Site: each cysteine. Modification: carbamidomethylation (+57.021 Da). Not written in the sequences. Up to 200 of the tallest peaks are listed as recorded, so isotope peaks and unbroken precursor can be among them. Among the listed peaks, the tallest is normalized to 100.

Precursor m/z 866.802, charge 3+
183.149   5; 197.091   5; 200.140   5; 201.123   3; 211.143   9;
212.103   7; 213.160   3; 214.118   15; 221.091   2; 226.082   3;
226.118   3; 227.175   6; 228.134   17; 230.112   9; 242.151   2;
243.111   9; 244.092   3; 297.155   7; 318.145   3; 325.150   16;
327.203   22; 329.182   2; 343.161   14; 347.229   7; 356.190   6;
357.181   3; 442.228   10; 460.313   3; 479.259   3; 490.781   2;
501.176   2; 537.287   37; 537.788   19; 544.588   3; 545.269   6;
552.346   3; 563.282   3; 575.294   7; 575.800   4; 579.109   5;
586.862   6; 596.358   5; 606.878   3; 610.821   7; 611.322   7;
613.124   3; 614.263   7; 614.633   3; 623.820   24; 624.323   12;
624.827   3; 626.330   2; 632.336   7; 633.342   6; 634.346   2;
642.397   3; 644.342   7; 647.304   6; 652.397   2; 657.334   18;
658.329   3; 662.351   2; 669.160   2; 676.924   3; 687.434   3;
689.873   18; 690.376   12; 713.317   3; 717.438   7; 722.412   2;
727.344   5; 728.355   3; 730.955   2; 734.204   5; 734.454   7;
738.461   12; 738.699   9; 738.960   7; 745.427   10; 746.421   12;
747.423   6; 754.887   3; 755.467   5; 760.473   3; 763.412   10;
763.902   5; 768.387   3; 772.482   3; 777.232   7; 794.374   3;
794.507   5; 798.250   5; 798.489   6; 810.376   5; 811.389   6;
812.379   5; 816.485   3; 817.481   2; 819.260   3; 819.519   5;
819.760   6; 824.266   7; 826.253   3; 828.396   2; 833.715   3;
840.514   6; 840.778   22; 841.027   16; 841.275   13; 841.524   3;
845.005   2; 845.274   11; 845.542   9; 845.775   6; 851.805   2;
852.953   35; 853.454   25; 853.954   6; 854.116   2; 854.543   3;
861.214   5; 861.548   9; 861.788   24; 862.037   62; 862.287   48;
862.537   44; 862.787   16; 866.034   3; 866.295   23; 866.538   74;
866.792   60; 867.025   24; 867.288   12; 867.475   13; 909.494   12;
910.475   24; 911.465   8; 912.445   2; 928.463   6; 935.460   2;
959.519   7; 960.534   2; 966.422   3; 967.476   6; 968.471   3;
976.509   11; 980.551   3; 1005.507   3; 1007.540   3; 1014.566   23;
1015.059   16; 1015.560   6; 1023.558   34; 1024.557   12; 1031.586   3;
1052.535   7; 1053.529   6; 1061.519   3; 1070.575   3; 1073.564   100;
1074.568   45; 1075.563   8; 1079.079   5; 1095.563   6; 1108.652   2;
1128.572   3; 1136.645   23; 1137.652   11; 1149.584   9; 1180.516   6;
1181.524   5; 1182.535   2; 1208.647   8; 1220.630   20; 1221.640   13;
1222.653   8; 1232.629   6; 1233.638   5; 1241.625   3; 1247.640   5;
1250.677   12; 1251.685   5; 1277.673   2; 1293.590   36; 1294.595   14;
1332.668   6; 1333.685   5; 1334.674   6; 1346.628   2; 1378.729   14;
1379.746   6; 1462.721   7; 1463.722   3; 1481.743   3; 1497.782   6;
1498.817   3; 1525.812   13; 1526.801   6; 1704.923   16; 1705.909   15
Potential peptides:
#1 [Carbamyl]-LSQERPGVLLNQFPCENLLTVK | 0.90
Elemental formula: C114H188N32O35S; Backbone bonds with an ion: 12 of 21; Measured neutral mass: 2597.384 Da; Residues whose order the peaks leave open: L1-R5, P6-V8, N17-L18, T20-K22
Peaks accounted for: y3 at 347.229, y4 at 460.313, y6 at 687.434, y7 at 816.485, y8 at 976.509, y9 at 1073.564, y9^2 at 537.287, y10 at 1220.630, y10^2 at 610.821, y12 at 1462.721, b5 at 657.334, b8 at 910.475, b9 at 1023.558, b10 at 1136.645, b11 at 1250.677, b12 at 1378.729, b12^2 at 689.873, b13 at 1525.812, b13^2 at 763.412, b2-H2O at 226.118, b7-NH3 at 794.374, b13-NH3^2 at 754.887, b18-NH3^2 at 1061.519, a10 at 1108.652, parent^3 at 866.792, int. LNQ at 356.190, int. PCEN at 501.176, int. PCENL at 614.263, int. PCENLL at 727.344, y9^2+i at 537.788, y10^2+i at 611.322, b12^2+i at 690.376, y7+i at 817.481, b9+i at 1024.557, y9+i at 1074.568, y9+2i at 1075.563, b10+i at 1137.652, y10+i at 1221.640, y10+2i at 1222.653, b11+i at 1251.685, y12+i at 1463.722

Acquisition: The material is from Homo sapiens. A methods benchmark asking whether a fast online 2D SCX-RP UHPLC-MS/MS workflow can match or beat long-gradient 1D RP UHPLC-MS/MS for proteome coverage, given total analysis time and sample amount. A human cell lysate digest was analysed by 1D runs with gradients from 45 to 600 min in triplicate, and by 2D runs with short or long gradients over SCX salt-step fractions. Conditions of this sample: material: cell lysate tryptic digest; method: 1D RP UHPLC-MS/MS, 240 min gradient. Proteolysis was carried out with trypsin. Precursors were fragmented using HCD.